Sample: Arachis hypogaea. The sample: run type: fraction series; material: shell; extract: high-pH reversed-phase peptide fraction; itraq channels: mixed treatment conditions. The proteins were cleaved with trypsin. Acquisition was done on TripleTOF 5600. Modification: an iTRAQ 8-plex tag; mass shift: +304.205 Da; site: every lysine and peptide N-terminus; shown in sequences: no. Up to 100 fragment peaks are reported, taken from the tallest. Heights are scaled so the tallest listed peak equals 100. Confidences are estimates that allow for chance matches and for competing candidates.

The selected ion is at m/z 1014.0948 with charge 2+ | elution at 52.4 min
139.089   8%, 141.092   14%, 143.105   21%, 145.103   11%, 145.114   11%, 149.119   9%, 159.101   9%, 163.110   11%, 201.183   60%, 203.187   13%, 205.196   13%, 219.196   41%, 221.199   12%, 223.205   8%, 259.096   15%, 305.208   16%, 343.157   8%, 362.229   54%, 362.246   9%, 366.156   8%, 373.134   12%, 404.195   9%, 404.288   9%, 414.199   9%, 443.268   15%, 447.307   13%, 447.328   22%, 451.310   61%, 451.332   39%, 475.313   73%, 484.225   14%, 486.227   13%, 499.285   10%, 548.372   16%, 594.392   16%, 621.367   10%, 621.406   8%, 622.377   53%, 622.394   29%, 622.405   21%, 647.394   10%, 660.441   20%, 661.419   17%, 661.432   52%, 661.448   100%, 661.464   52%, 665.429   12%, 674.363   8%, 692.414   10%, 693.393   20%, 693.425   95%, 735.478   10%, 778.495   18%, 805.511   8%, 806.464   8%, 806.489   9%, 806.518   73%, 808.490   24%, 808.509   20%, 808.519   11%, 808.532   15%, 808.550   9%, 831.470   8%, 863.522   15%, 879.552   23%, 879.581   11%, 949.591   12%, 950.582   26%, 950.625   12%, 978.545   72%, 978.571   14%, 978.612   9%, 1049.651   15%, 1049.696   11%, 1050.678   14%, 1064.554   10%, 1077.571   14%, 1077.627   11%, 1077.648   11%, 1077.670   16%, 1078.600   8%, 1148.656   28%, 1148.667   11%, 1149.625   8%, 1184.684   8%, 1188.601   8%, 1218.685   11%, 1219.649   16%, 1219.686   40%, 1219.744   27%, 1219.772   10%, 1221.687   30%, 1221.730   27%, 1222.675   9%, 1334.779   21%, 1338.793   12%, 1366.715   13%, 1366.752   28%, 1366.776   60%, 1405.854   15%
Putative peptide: GIFAIGDVAAFPLK
Match confidence: very strong
PTMs: only the fixed ones | Molecular formula: C83[13C]14H155N21[15N]2O23 | Calculated monoisotopic mass: 2026.2077 Da | Precursor error: -16.1 ppm | Bonds covered: 12 of 13 | Precursor neutral mass: 2026.175 Da | Stretches of unproven order: P12-L13
Fragment matches: {"y1+": 451.310, "y3+": 661.448, "y4+": 808.519, "y5+": 879.552, "y6+": 950.582, "y7+": 1049.651, "y9+": 1221.730, "y10+": 1334.779, "y11+": 1405.854, "b1+": 362.229, "b2+": 475.313, "b3+": 622.394, "b4+": 693.425, "b5+": 806.518, "b6+": 863.522, "b7+": 978.545, "b8+": 1077.627, "b9+": 1148.667, "b10+": 1219.686, "b11+": 1366.776, "a2+": 447.328, "a3+": 594.392, "GDVA internal": 343.157, "intact tag": 305.208}